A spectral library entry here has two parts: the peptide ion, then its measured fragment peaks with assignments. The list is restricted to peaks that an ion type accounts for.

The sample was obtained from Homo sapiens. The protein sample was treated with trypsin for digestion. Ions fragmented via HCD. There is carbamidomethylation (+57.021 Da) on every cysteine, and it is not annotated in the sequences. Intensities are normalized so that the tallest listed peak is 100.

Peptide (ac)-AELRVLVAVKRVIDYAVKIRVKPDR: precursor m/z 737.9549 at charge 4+
158.0930  6 = y1-NH3+
175.1197  100 = y1+
243.0988  6 = b2+
387.1996  6 = y3+
512.2851  7 = b4+
594.3245  5 = b5-NH3+
614.3644  10 = y5+
639.4103  8 = b11++
663.9073  15 = y11-H2O++
664.4044  17 = y11-NH3++
672.9135  58 = y11++
677.4335  23 = y23++++
677.6838  34 = y23++++ isotope
677.9333  33 = y23++++ 2nd isotope
709.4338  5 = y18+++
724.4318  6 = b6+
730.4334  5 = y12++
733.4545  34 = precursor-H2O++++
733.7026  74 = precursor-NH3++++
733.9522  71 = precursor-NH3++++ isotope
802.9993  71 = b14++
823.5100  9 = b7+
836.4997  7 = y14++
894.5440  13 = b8+
925.5720  59 = b24+++
969.5836  6 = b17++
993.6142  15 = b9+
Probability correct: 99%